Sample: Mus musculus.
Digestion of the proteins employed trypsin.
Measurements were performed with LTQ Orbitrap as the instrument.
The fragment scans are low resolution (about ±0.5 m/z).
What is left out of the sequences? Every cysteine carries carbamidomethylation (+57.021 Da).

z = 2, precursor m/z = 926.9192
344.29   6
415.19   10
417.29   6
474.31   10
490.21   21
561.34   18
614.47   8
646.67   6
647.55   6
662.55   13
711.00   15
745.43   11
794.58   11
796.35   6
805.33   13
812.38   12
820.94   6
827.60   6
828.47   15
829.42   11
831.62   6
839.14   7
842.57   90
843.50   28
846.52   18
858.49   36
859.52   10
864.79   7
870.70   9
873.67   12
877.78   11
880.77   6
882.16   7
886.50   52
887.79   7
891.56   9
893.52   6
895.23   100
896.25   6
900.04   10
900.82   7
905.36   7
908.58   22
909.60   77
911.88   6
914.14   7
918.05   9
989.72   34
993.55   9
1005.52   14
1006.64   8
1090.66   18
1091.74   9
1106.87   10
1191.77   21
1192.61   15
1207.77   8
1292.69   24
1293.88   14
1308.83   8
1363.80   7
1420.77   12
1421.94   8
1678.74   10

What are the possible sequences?
1) [+42.0106]-AM[+15.9949]TAGATTTFPMSNHTR 99%

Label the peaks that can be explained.
y5+ at 614.47, y6+ +M at 745.43, y7+ +P at 842.57, y8+ +F at 989.72, y9+ +T at 1090.66, y10+ +T at 1191.77, y11+ +T at 1292.69, y12+ +A at 1363.80, y13+ +G at 1420.77, y13++ at 711.00, y16++ +M[+15.9949]TA at 870.70, b5+ at 490.21, b6+ +A at 561.34, b7+ +T at 662.55, b16+ at 1678.74, b3-H2O+ at 344.29, b4-H2O+ at 415.19, b9-H2O+ at 846.52, b10-H2O+ at 993.55, parent-H2O++ at 918.05, y7+ 13C at 843.50, y9+ 13C at 1091.74, y10+ 13C at 1192.61, y11+ 13C at 1293.88, y13+ 13C at 1421.94

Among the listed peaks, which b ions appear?
b5, b6, b7 and b16.

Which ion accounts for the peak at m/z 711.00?
m/z 711.00 is assigned as y13++, that is, the last 13 residues (GATTTFPMSNHTR), charge 2+.

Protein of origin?
Serine/threonine-protein kinase 38-like (Stk38l, Q7TSE6), residues 2 to 18.

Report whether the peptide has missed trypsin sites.
No.